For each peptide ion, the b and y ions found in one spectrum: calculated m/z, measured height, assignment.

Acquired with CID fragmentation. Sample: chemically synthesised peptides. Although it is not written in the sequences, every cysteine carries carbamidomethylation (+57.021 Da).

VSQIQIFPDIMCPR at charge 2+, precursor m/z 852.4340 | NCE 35
272.172	4 (y2)
315.166	8 (b3)
428.250	6 (b4)
432.202	12 (y3)
518.241	2 (y8²⁺)
556.309	10 (b5)
563.243	13 (y4)
638.812	3 (y10²⁺)
669.393	34 (b6)
676.327	6 (y5)
695.354	5 (y11²⁺)
759.384	6 (y12²⁺)
791.354	9 (y6)
802.900	14 (y13²⁺)
816.461	56 (b7)
888.407	100 (y7)
913.514	2 (b8)
1028.541	5 (b9)
1035.475	99 (y8)
1141.625	14 (b10)
1148.559	28 (y9)
1272.666	14 (b11)
1276.618	26 (y10)
1389.702	4 (y11)
1432.696	7 (b12)
1517.760	1 (y12)
1529.749	6 (b13)

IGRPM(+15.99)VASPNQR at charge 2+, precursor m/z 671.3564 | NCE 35
303.178	7 (y2)
327.214	90 (b3)
371.207	3 (b7²⁺)
386.209	5 (y7²⁺)
414.723	6 (b8²⁺)
417.220	2 (y3)
424.267	12 (b4)
463.250	7 (b9²⁺)
508.253	44 (y9²⁺)
514.273	26 (y4)
520.271	4 (b10²⁺)
571.302	21 (b5)
584.301	31 (b11²⁺)
586.304	21 (y10²⁺)
601.305	31 (y5)
614.814	52 (y11²⁺)
741.408	18 (b7)
771.411	26 (y7)
828.440	50 (b8)
918.446	38 (y8)
925.492	4 (b9)
1015.499	100 (y9)
1039.535	21 (b10)
1167.594	31 (b11)
1171.600	2 (y10)

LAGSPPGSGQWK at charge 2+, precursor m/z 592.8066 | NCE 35
185.128	6 (b2)
242.150	2 (b3)
329.182	23 (b4)
333.192	2 (y2)
380.193	1 (y7²⁺)
426.235	3 (b5)
428.719	50 (y8²⁺)
461.251	1 (y3)
472.235	3 (y9²⁺)
500.746	13 (y10²⁺)
518.272	2 (y4)
523.287	1 (b6)
536.265	6 (y11²⁺)
580.309	1 (b7)
605.304	1 (y5)
662.326	2 (y6)
667.341	1 (b8)
724.362	1 (b9)
759.378	10 (y7)
852.421	1 (b10)
856.431	100 (y8)
943.463	3 (y9)
1000.485	14 (y10)
1038.500	2 (b11)
1071.522	1 (y11)